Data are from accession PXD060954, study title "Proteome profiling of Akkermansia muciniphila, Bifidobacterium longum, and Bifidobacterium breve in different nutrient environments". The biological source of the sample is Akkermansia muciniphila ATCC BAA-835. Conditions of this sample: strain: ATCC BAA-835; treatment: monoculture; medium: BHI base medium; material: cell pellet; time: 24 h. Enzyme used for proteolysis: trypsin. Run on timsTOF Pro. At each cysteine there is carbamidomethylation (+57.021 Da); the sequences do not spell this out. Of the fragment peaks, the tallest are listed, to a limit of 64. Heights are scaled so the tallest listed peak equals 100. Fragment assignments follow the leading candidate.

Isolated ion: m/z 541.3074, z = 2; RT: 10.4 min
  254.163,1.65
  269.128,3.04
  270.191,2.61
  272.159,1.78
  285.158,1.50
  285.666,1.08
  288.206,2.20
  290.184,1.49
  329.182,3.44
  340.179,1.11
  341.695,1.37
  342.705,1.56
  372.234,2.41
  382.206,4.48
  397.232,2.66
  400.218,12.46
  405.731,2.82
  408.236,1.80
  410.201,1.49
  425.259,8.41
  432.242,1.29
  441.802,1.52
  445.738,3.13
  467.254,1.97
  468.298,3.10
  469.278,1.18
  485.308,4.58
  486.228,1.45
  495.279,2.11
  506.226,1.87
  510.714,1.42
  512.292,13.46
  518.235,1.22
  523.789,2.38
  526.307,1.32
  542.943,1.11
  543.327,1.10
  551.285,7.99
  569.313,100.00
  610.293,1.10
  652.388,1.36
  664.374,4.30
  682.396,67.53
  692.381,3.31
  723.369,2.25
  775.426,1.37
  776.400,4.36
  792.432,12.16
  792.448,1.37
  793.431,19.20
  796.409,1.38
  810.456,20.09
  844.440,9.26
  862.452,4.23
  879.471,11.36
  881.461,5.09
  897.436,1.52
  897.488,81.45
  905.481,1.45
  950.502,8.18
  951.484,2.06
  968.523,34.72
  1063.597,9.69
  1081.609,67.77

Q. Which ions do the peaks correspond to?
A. y3 +HLR 425.259, y4 +S 512.292, y5 +G 569.313, y5++ 285.158, y6 +L 682.396, y7 +Q 810.456, y7++ 405.731, y8 +S 897.488, y9 +A 968.523, b3 +LAS 272.159, b4 +Q 400.218, y2-H2O 270.191, y3-NH3 408.236, y7-H2O 792.448, y7-NH3 793.431, y8-H2O 879.471, b4-H2O 382.206, b8-H2O 776.400, b9-NH3++ 445.738, precursor 1081.609, internal-SQL 329.182

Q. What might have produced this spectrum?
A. LASQLGSHLR
Assignment confidence: confident, 99%